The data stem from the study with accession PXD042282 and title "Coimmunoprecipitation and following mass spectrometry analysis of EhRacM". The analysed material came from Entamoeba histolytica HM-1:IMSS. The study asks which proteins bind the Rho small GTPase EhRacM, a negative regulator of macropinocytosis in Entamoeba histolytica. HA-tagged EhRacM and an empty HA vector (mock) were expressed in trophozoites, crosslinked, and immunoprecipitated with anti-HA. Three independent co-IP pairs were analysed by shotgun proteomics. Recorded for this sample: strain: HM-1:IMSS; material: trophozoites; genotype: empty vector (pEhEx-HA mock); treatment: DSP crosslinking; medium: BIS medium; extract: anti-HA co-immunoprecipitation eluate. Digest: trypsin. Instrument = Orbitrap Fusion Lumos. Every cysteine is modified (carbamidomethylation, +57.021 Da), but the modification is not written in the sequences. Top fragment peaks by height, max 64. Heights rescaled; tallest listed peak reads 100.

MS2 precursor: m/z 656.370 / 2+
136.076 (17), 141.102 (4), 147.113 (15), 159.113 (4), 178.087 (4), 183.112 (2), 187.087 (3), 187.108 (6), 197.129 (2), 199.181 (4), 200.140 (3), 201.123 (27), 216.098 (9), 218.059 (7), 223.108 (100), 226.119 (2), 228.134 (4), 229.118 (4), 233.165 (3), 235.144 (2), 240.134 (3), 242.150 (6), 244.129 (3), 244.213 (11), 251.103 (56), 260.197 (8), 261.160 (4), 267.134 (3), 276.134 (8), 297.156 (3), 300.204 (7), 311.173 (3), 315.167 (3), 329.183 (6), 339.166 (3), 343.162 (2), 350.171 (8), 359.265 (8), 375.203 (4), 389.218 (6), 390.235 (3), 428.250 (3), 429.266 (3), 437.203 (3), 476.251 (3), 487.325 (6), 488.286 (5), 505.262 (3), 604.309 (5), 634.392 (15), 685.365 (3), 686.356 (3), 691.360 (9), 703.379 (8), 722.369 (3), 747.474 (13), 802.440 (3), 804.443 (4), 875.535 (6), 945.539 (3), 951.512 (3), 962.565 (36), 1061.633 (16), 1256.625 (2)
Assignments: {"y1": 147.113, "y2": 260.197, "y3": 359.265, "y4": 487.325, "y5": 634.392, "y6": 747.474, "y7": 875.535, "y8": 962.565, "y9": 1061.633, "b2": 251.103, "b3": 350.171, "b4": 437.203, "y8-17": 945.539, "a2": 223.108, "int. VS-28": 159.113, "int. VS": 187.108, "int. QV-28": 200.140, "int. SQ": 216.098, "int. QV": 228.134, "int. IF-28": 233.165, "int. QI": 242.150, "int. IF": 261.160, "int. FQ": 276.134, "int. VSQ-18": 297.156, "int. SQI-18": 311.173, "int. VSQ": 315.167, "int. SQI": 329.183, "int. FQV": 375.203, "int. QIF": 389.218, "int. VSQI": 428.250, "int. SQIF": 476.251, "int. IFQV": 488.286, "Y immonium": 136.076}
Match: SYVSQIFQVIK
Confidence in the match: 0.99
Modified residues: none
Calculated monoisotopic mass: 1310.7234 Da
Protein match: Importin beta family protein 3 (EHI_098340, C4LXB7)
Residues: 428-438
Protein's organism: Entamoeba histolytica
Precursor neutral mass: 1310.725 Da
Order taken from the database: S1-Y2